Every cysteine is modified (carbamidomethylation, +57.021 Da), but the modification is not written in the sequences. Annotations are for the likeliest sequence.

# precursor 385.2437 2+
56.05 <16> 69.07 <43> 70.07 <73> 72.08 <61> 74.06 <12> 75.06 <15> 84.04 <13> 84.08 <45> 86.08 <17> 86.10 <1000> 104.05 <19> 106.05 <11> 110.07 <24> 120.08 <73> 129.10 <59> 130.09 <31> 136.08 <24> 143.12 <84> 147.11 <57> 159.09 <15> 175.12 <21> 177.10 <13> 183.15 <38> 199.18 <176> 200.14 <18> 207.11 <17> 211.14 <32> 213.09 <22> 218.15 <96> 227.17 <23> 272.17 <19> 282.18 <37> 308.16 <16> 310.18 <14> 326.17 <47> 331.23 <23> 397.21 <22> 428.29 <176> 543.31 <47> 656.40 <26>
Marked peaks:
147.11,y1 +K
218.15,y2 +A
331.23,y3 +L
428.29,y4 +P
543.31,y5 +D
656.40,y6 +I
227.17,b2 +II
129.10,y1-H2O
130.09,y1-NH3
200.14,y2-H2O
199.18,a2
183.15,int PL-CO
211.14,int PL
213.09,int DP
282.18,int PLA
326.17,int IDP
397.21,int DPLA
70.07,imm(P)
84.08,imm(K-NH3)
86.10,imm(L/I)
Rank 1: IIDPLAK - high
Modifications: none
Elemental formula: C36H64N8O10
Theoretical neutral mass: 768.4745 Da
Mass error: -2.2 ppm
Matched intensity: 80%
Bond coverage: 6 of 6
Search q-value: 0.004
Organism: Phaeocystis antarctica
Residues the ladder does not order: none

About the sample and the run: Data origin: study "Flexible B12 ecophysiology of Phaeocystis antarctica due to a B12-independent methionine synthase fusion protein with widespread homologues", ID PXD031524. Taxon: Phaeocystis antarctica. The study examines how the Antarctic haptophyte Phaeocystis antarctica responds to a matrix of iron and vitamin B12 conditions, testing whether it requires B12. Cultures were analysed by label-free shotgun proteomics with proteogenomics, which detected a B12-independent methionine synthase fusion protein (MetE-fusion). Cleaved with trypsin. Data were collected on Q Exactive.